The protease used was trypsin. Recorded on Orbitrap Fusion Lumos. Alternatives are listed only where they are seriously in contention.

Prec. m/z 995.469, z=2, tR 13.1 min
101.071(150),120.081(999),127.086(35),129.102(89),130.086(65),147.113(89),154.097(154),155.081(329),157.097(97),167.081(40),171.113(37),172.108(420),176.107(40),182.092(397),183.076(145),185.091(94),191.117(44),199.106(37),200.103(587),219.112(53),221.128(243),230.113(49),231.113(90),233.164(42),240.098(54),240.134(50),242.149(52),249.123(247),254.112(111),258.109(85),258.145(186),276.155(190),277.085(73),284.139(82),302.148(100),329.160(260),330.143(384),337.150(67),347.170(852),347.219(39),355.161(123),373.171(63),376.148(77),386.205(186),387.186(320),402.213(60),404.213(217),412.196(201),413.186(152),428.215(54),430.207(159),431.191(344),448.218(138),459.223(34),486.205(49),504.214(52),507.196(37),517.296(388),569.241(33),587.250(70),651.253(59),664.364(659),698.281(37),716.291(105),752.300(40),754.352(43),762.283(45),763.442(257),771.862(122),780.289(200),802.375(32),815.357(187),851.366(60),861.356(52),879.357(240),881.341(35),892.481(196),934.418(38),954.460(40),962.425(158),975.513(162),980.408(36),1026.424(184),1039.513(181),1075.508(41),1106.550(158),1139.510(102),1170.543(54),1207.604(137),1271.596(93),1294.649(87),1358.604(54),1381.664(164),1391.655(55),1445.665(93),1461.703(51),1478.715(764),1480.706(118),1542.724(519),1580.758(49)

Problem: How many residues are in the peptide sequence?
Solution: Residues: 17.

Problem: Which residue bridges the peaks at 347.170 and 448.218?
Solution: The separation is 101.048, consistent with threonine (T) at residue mass 101.048.

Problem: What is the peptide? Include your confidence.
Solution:
#1 QAFTPSSTMM(ox)EVFLQEK (firm)

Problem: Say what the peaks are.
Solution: 120.081 [imm(F)] | 347.170 [b3] | 1478.715 [y13-CH4SO] | 664.364 [y5] | 200.103 [b2] | 1542.724 [y13] | 172.108 [a2] | 182.092 [b2-H2O] | 517.296 [y4] | 330.143 [b3-NH3] | 431.191 [b4-NH3] | 387.186 [y3-NH3] | 329.160 [b3-H2O] | 763.442 [y6] | 249.123 [int(FT)] | 221.128 [int(FT-CO)] | 404.213 [y3] | 892.481 [y7] | 276.155 [y2] | 258.145 [y2-H2O] | 386.205 [y3-H2O] | 1039.513 [y8] | 1381.664 [y12-CH4SO] | 975.513 [y8-CH4SO] | 430.207 [b4-H2O] | 1106.550 [y9-CH4SO] | 101.071 [a1] | 183.076 [b2-NH3] | 448.218 [b4] | 1207.604 [y10-CH4SO] | 771.862 [y13 2+] | 157.097 [int(PS-CO)] | 185.091 [int(PS)] | 1445.665 [y12] | 1271.596 [y10] | 231.113 [int(FT-H2O)] | 147.113 [y1] | 129.102 [y1-H2O] | 258.109 [int(QE)] | 277.085 [int(M(ox)E)] | 130.086 [y1-NH3] | 373.171 [int(TPSS)] | 240.098 [int(QE-H2O)] | 1170.543 [y9] | 219.112 [int(AF)] | 504.214 [int(PSSTM)] | 242.149 [int(LQ)] | 230.113 [int(QE-CO)] | 191.117 [int(AF-CO)] | 167.081 [int(PS-H2O)] | 507.196 [int(MM(ox)EV)] | 171.113 [int(TP-CO)] | 199.106 [int(TP)] | 802.375 [b8-H2O]

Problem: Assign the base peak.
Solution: The signal at m/z 120.081 is annotated imm(F): the immonium ion of phenylalanine.

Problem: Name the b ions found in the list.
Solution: b2, b3 and b4.